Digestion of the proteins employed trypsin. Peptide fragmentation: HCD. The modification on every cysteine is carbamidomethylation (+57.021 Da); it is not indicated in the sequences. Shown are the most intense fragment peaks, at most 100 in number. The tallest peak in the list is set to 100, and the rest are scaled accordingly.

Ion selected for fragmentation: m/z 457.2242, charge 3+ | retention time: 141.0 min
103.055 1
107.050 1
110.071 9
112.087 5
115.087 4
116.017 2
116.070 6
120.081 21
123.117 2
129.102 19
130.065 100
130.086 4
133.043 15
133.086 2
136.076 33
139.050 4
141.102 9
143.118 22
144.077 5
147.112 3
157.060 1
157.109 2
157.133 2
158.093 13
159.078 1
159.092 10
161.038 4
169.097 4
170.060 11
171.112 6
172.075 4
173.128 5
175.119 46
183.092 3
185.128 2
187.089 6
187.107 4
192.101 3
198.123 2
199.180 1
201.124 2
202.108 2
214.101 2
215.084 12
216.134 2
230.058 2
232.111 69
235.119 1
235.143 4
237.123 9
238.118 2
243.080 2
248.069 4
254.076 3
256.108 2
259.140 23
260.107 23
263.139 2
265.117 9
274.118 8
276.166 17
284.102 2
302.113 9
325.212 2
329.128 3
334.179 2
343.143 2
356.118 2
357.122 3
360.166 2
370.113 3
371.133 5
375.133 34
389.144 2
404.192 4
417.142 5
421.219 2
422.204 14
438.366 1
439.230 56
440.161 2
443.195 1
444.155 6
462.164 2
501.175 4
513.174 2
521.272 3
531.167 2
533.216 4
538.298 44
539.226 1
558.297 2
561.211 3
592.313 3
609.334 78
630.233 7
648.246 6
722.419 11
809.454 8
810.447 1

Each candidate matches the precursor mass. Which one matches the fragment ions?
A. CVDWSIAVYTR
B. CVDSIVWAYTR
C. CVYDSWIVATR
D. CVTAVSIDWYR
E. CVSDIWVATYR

Best fit: A
Matched b and y ions stand at 11 for A, 6 for B, 3 for C, 2 for D and 5 for E.

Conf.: near certain
Annotated peaks:
* 175.119 = y1
* 276.166 = y2
* 439.230 = y3
* 538.298 = y4
* 609.334 = y5
* 722.419 = y6
* 809.454 = y7
* 260.107 = b2
* 375.133 = b3
* 561.211 = b4
* 648.246 = b5
* 157.109 = y1-H2O
* 158.093 = y1-NH3
* 259.140 = y2-NH3
* 421.219 = y3-H2O
* 422.204 = y3-NH3
* 521.272 = y4-NH3
* 592.313 = y5-NH3
* 357.122 = b3-H2O
* 630.233 = b5-H2O
* 133.043 = a1
* 232.111 = a2
* 533.216 = a4
* 143.118 = internal-AV-CO
* 157.133 = internal-IA-CO
* 171.112 = internal-AV
* 173.128 = internal-SI-CO
* 185.128 = internal-IA
* 201.124 = internal-SI
* 235.143 = internal-VY-CO
* 237.123 = internal-YT-CO
* 256.108 = internal-WS-H2O
* 263.139 = internal-VY
* 265.117 = internal-YT
* 274.118 = internal-WS
* 302.113 = internal-DW
* 334.179 = internal-AVY
* 371.133 = internal-DWS-H2O
* 389.144 = internal-DWS
* 112.087 = imm. R-NH3
* 136.076 = imm. Y
* 159.092 = imm. W